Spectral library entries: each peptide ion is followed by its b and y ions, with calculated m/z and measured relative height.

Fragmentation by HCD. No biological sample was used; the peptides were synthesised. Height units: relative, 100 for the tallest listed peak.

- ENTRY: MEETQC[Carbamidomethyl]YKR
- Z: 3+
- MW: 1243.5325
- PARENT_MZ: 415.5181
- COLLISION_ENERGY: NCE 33
# Peak m/z	Intensity	annotation
626.308	100.0	y4
175.119	73.0	y1
466.277	42.0	y3
855.414	41.0	y6
428.211	39.0	y6++
754.366	39.0	y5
303.214	26.0	y2
261.090	15.0	b2
313.658	9.0	y4++
377.687	9.0	y5++
492.732	8.0	y7++
557.253	8.0	y8++
233.642	3.0	y3++
390.133	3.0	b3
984.457	3.0	y7
//

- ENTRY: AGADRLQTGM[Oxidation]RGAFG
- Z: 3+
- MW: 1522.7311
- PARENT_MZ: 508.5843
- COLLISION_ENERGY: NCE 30
# Peak m/z	Intensity	annotation
726.854	100.0	y14++
698.344	52.0	y13++
651.323	43.0	b13++
129.066	20.0	b2
662.825	19.0	y12++
223.108	13.0	y2
605.311	13.0	y11++
711.324	13.0	y7
812.372	12.0	y8
509.243	11.0	b10++
724.857	10.0	b14++
584.315	9.0	b6
615.804	8.0	b12++
712.374	8.0	b7
587.293	6.0	b11++
654.303	5.0	y6
356.690	4.0	b7++
471.231	4.0	b5
200.103	3.0	b3
236.119	2.0	b5++
407.214	2.0	b8++
507.267	2.0	y5
940.431	2.0	y9
1053.515	2.0	y10
292.661	1.0	b6++
//

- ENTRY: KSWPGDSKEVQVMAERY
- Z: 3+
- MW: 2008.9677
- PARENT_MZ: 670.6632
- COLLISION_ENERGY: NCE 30
# Peak m/z	Intensity	annotation
670.337	100.0	y11++
671.344	47.0	b12++
804.888	41.0	y14++
182.081	22.0	y1
669.302	18.0	y5
768.371	15.0	y6
896.429	11.0	y7
402.214	8.0	b3
538.262	8.0	y4
897.928	7.0	y15++
941.444	6.0	y16++
995.498	6.0	y8
216.134	5.0	b2
508.246	5.0	b9++
467.225	4.0	y3
557.780	4.0	b10++
338.182	3.0	y2
498.253	3.0	y8++
1124.541	3.0	y9
756.362	2.0	y13++
758.347	2.0	b7
1015.484	2.0	b9
626.821	1.0	y10++
//

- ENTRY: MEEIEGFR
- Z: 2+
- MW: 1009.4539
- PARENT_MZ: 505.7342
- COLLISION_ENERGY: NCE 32
# Peak m/z	Intensity	annotation
750.378	100.0	y6
879.421	53.0	y7
261.090	52.0	b2
508.251	45.0	y4
621.336	44.0	y5
379.209	36.0	y3
390.133	24.0	b3
175.119	9.0	y1
311.171	2.0	y5++
322.187	2.0	y2
503.217	1.0	b4
//

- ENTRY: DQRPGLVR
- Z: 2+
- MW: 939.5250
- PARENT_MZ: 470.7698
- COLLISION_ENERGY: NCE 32
# Peak m/z	Intensity	annotation
413.256	100.0	y7++
541.346	15.0	y5
175.119	9.0	y1
400.194	3.0	b3
667.352	3.0	b6
766.421	3.0	b7
244.093	2.0	b2
349.227	2.0	y6++
271.176	1.0	y5++
//

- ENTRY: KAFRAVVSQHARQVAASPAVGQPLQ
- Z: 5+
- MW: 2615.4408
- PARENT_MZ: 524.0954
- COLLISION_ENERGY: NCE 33
# Peak m/z	Intensity	annotation
147.076	100.0	y1
603.339	68.0	b17+++
357.213	47.0	y3
659.369	44.0	b19+++
574.329	39.0	b16+++
550.650	32.0	b15+++
904.506	23.0	b17++
988.550	21.0	b19++
860.990	17.0	b16++
526.971	16.0	b14+++
598.338	15.0	b11++
635.690	12.0	b18+++
260.160	9.0	y2
825.471	9.0	b15++
493.948	8.0	b13+++
494.290	8.0	b9++
789.952	4.0	b14++
1066.595	4.0	b21++
562.820	3.0	b10++
641.362	3.0	y6
692.392	3.0	b20+++
711.397	3.0	y14++
740.418	3.0	b13++
485.272	2.0	y4
542.293	2.0	y5
712.399	2.0	y7
676.389	1.0	b12++
//

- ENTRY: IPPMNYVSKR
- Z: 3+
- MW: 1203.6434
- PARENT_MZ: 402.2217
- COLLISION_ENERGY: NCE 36
# Peak m/z	Intensity	annotation
175.119	100.0	y1
390.246	93.5	y3
766.421	92.2	y6
897.461	70.1	y7
652.378	35.1	y5
489.314	33.8	y4
497.761	20.8	y8++
994.514	19.5	y8
211.144	18.2	b2
449.234	11.7	y7++
303.214	10.4	y2
546.287	5.2	y9++
553.280	3.9	b5
//

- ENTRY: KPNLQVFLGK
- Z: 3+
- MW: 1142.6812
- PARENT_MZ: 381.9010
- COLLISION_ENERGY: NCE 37
# Peak m/z	Intensity	annotation
204.134	100.0	y2
317.218	44.0	y3
147.113	31.0	y1
340.198	27.0	b3
453.282	23.0	b4
464.287	21.0	y4
226.155	17.0	b2
581.341	14.0	b5
680.409	4.0	b6
232.647	1.0	y4++
//

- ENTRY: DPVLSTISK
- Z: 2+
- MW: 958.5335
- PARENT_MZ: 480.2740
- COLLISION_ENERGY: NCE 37
# Peak m/z	Intensity	annotation
648.393	100.0	y6
234.145	97.0	y2
535.309	79.0	y5
213.087	77.0	b2
312.155	48.0	b3
747.461	42.0	y7
347.229	32.0	y3
448.277	27.0	y4
147.113	22.0	y1
422.761	12.0	y8++
425.239	9.0	b4
512.271	1.0	b5
//

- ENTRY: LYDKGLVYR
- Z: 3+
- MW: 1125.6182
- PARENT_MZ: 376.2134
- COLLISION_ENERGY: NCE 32
# Peak m/z	Intensity	annotation
607.356	100.0	y5
175.119	41.0	y1
437.251	25.0	y3
735.451	24.0	y6
338.182	20.0	y2
850.478	17.0	y7
368.229	15.0	y6++
550.335	14.0	y4
425.743	9.0	y7++
507.274	9.0	y8++
577.298	3.0	b5
277.155	1.0	b2
//

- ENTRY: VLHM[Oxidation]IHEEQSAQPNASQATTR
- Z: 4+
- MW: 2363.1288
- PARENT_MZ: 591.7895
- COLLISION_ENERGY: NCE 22
# Peak m/z	Intensity	annotation
710.338	100.0	b12++
473.241	65.0	y9++
663.342	34.0	y6
567.939	33.0	b15+++
448.251	27.0	y4
576.310	26.0	y5
646.309	24.0	b11++
734.379	19.0	y7
945.475	19.0	y9
610.790	12.0	b10++
377.214	11.0	y3
544.260	8.0	b14+++
851.404	8.0	b15++
332.175	7.0	y6++
815.886	7.0	b14++
596.949	6.0	b16+++
567.274	5.0	b9++
288.659	4.0	y5++
473.894	4.0	b12+++
848.422	4.0	y8
431.208	3.0	b11+++
585.607	3.0	y16+++
276.167	2.0	y2
367.693	2.0	y7++
877.906	2.0	y16++
1419.669	2.0	b12
//

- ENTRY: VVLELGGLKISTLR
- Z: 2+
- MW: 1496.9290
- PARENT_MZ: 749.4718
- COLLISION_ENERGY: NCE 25
# Peak m/z	Intensity	annotation
650.403	100.0	y12++
944.589	70.0	y9
441.271	31.0	b4
593.861	26.0	y11++
1057.673	26.0	y10
199.144	23.0	b2
529.340	23.0	y10++
717.462	20.0	y6
887.567	19.0	y8
699.938	18.0	y13++
312.228	17.0	b3
1186.715	17.0	y11
476.283	15.0	y4
589.367	15.0	y5
1299.799	13.0	y12
554.355	11.0	b5
175.119	10.0	y1
455.292	10.0	b9++
781.482	9.0	b8
668.398	8.0	b7
1022.661	8.0	b10
611.376	5.0	b6
472.798	4.0	y9++
830.546	4.0	y7
1323.825	4.0	b13
389.251	3.0	y3
288.203	2.0	y2
555.350	2.0	b11++
909.577	2.0	b9
1109.693	2.0	b11
//

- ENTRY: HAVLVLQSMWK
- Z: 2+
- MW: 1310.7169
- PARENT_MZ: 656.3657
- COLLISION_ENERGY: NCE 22
# Peak m/z	Intensity	annotation
209.103	100.0	b2
1103.628	89.0	y9
1004.560	54.0	y8
308.172	42.0	b3
891.476	29.0	y7
1174.665	26.0	y10
520.324	25.0	b5
792.407	25.0	y6
421.256	24.0	b4
333.192	14.0	y2
551.265	14.0	y4
761.467	11.0	b7
147.113	10.0	y1
633.408	10.0	b6
679.323	10.0	y5
979.539	10.0	b9
1165.619	7.0	b10
583.313	3.0	b10++
464.233	2.0	y3
848.499	2.0	b8
//